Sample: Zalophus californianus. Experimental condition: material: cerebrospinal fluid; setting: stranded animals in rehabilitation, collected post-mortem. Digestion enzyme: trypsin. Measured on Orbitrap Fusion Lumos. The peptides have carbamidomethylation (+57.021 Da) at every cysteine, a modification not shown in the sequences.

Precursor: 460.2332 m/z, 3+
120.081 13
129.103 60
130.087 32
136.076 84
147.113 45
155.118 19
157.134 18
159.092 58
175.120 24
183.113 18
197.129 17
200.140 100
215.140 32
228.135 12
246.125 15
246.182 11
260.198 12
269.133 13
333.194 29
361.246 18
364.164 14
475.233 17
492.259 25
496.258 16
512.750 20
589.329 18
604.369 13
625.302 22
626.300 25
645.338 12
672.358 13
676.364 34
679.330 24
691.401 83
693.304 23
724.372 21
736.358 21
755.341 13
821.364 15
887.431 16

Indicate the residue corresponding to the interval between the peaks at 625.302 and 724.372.
Between the peaks lies a gap of 99.070, matching valine (V), for which the residue mass is 99.068.

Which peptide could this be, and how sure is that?
KPEHYVEYWK (0.99)

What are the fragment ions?
y1-18 at 129.103, y1-17 at 130.087, imm(Y) at 136.076, y1 at 147.113, imm(W) at 159.092, y2 at 333.194, int PEH at 364.164, b4-17 at 475.233, b4 at 492.259, y3 at 496.258, y7^2 at 512.750, y4 at 625.302, int PEHYV at 626.300, y5 at 724.372, int PEHYVE at 755.341, y6 at 887.431

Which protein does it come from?
Enoyl-CoA delta isomerase 1, mitochondrial (ECI1, A0A6J2EHW4), residues 117 to 126.